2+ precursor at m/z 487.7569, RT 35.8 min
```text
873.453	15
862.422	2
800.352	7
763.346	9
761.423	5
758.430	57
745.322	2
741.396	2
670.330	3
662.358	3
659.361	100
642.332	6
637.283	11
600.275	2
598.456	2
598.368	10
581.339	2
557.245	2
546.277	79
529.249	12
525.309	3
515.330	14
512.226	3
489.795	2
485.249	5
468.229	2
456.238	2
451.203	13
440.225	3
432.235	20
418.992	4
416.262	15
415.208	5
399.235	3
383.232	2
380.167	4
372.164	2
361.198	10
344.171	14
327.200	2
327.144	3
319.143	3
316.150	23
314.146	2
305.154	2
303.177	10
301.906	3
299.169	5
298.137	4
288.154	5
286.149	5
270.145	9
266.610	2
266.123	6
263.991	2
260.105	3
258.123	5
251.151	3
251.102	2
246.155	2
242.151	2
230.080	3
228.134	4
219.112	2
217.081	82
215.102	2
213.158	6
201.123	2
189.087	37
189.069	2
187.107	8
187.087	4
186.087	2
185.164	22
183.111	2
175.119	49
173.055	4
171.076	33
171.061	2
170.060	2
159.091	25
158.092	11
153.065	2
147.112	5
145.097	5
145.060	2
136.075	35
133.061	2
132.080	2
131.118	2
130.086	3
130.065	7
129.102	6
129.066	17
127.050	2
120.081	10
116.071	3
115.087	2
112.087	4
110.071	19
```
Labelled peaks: {"112.09": "immonium R-NH3", "158.09": "y1-NH3", "159.09": "immonium W", "175.12": "y1", "185.16": "internal VL-CO", "186.09": "internal NA", "187.11": "internal DV-CO", "189.09": "a2", "213.16": "internal VL", "215.10": "internal DV", "217.08": "b2", "228.13": "internal LN", "258.12": "internal AW", "288.15": "a3", "298.14": "b3-H2O", "299.17": "internal LNA", "316.15": "b3", "327.20": "internal VLN", "344.17": "y2-NH3", "361.20": "y2", "372.16": "internal NAW", "415.21": "y3-NH3", "432.24": "y3", "485.25": "internal LNAW", "529.25": "y4-NH3", "546.28": "y4", "642.33": "y5-NH3", "659.36": "y5", "741.40": "y6-NH3", "758.43": "y6", "873.45": "y7"}
What it could be:
#1 TDVLNAWR | almost certain, 99%
Molecular formula: C43H67N13O13
Calculated mass: 973.4981 Da
Mass error: +1.1 ppm
Explained intensity: 63%
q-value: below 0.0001
Residues whose order the peaks leave open: none

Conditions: Digestion of the proteins employed trypsin. Acquired on Q Exactive with HCD.